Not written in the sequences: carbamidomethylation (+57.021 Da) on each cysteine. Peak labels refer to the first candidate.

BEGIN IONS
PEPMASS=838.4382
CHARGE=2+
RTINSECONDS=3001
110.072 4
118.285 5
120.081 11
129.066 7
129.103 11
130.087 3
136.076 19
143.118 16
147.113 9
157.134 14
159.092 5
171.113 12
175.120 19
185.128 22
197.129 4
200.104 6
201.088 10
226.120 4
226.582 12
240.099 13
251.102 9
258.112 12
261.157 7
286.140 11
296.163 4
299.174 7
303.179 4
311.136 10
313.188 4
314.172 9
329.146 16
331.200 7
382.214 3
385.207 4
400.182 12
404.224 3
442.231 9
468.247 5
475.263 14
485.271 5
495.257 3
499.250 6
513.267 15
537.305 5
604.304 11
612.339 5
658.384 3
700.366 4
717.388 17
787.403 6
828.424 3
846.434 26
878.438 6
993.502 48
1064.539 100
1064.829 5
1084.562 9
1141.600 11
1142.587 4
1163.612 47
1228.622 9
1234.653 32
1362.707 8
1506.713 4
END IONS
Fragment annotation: 175.120 -> y1 +R, 303.179 -> y2 +Q, 404.224 -> y3 +T, 475.263 -> y4 +A, 604.304 -> y5 +E, 717.388 -> y6 +L, 846.434 -> y7 +E, 993.502 -> y8 +F, 1064.539 -> y9 +A, 1163.612 -> y10 +V, 1234.653 -> y11 +A, 1362.707 -> y12 +Q, 185.128 -> b2 +LA, 314.172 -> b3 +E, 442.231 -> b4 +Q, 513.267 -> b5 +A, 612.339 -> b6 +V, 700.366 -> y6-NH3, 828.424 -> y7-H2O, 296.163 -> b3-H2O, 495.257 -> b5-H2O, 157.134 -> a2, 485.271 -> a5, 200.104 -> internal QA, 201.088 -> internal AE, 299.174 -> internal QAV, 311.136 -> internal AEQ-H2O, 329.146 -> internal AEQ, 400.182 -> internal AEQA, 120.081 -> F immonium
Top hit: LAEQAVAFELEATQR
Confidence: firm
Mass error: +2.5 ppm; Share of listed intensity explained: 66%; Bonds covered: 13 of 14; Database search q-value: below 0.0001; Order taken from the database: L1-A2
Likely co-fragmented peptide: AVDYSGPSLSYYINK (2+), giving 147.113 -> y1, 171.113 -> b2, 261.157 -> y2, 286.140 -> b3, 537.305 -> y4, 787.403 -> y6, 1084.562 -> y9, 1228.622 -> y11, 1506.713 -> y13

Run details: The origin of the sample is Arabidopsis thaliana. The digesting enzyme was trypsin. Spectra from Orbitrap Exploris 240, fragmentation method HCD.